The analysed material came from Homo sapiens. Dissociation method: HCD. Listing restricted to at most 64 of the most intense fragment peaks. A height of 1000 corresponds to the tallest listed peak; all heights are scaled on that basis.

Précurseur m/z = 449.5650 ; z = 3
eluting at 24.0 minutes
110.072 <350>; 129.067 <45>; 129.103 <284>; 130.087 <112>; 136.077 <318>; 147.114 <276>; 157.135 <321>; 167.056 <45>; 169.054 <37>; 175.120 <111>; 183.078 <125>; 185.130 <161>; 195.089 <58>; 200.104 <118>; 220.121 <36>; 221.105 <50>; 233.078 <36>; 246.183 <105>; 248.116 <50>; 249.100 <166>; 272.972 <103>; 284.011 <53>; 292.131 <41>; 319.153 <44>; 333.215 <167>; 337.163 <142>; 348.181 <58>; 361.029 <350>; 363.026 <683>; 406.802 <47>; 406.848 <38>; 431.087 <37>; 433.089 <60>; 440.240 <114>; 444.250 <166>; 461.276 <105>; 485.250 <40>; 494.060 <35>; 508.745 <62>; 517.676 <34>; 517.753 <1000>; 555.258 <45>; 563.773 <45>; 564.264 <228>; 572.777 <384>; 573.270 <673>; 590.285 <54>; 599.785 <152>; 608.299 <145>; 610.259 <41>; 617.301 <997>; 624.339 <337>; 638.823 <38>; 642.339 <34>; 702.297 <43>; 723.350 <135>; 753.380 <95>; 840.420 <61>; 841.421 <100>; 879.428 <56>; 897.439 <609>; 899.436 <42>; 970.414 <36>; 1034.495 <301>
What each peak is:
imm(H) 110.072
y1-H2O 129.103
y1-NH3 130.087
imm(Y) 136.077
y1 147.114
a2 157.135
b2 185.130
internal HG 195.089
internal AQ 200.104
y2 246.183
internal YQ 292.131
y3 333.215
internal AQH 337.163
y4-NH3 444.250
y4 461.276
y9-H2O^2 508.745
y9^2 517.753
y10-H2O^2 572.777
y10-NH3^2 573.270
y11-H2O^2 608.299
y11^2 617.301
y5 624.339
b7 723.350
y6 753.380
y7 840.420
y8-H2O 879.428
y8 897.439
y9 1034.495
Assignment: LAQHGSEYQSVK
Estimated confidence: high
Could also be: none
Modifications: none
Formula: C58H91N17O20
Calculated monoisotopic mass: 1345.6626 Da
Precursor mass error: +7.8 ppm
Explained intensity: 70%
Bond coverage: 11 of 11
Source protein: Procollagen-lysine,2-oxoglutarate 5-dioxygenase 1 (PLOD1, Q02809)
Species: Homo sapiens
Neutral mass: 1345.673 Da